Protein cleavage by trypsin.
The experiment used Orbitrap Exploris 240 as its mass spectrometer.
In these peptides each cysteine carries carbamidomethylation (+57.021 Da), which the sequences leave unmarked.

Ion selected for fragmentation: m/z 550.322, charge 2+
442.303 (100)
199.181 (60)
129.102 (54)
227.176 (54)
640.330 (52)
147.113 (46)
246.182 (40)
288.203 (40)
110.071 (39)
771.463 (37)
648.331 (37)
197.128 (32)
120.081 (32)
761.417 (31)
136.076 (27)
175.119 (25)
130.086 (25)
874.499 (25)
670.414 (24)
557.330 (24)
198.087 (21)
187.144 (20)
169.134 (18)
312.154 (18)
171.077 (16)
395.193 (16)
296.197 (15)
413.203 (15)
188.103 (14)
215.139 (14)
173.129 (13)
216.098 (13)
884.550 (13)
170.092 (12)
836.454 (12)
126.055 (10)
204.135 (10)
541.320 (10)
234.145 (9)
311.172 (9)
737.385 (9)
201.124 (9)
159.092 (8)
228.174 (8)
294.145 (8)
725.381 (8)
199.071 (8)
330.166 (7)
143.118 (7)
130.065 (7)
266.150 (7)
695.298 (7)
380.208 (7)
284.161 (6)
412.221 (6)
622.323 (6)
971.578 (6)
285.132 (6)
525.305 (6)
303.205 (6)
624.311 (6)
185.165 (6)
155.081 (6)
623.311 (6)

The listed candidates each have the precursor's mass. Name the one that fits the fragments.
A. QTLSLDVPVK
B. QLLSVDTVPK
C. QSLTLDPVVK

(C)

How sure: 99%
Interpreted peaks:
129.102,y1-H2O
130.086,y1-NH3
147.113,y1
169.134,int(PV-CO)
173.129,int(SL-CO)
187.144,int(LT-CO)
188.103,a2
197.128,int(PV)
198.087,b2-H2O
199.071,b2-NH3
201.124,int(SL)
215.139,int(LT)
216.098,b2
246.182,y2
296.197,int(PVV)
311.172,b3-H2O
312.154,b3-NH3
330.166,int(TLD)
412.221,b4-H2O
413.203,b4-NH3
442.303,y4
525.305,b5-H2O
541.320,parent-H2O²⁺
557.330,y5
640.330,b6-H2O
670.414,y6
737.385,b7-H2O
771.463,y7
836.454,b8-H2O
884.550,y8
971.578,y9
Probable second peptide in the scan: LLIIGNSSVGK (2+), giving y2 204.135, b2 227.176, y3 303.205, y7 648.331, y8 761.417, y9 874.499